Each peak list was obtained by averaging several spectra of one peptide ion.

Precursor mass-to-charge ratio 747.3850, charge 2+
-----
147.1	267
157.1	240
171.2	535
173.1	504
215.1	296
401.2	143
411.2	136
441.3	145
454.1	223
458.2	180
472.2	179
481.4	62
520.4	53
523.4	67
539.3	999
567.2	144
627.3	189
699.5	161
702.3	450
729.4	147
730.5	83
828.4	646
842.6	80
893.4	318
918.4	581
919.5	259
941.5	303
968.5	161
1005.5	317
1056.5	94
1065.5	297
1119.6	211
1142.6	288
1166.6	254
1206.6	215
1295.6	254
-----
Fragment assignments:
y8: 1005.5
a2: 147.1
b2-H2O or y1-H2O: 157.1
y10 or b11: 1206.6
y9 or b10: 1119.6
b5-NH3: 472.2
Top candidate: SSLSNIEQIM(ox)SLR
Assignment confidence: 0.90
Chemical formula: C61H108N18O23S
Calculated mass: 1492.7555 Da
Matched intensity: 15%

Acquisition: Biological source: Zea mays. The method of fragmentation was HCD. Low-resolution MS/MS; allow 0.5 m/z on fragment masses.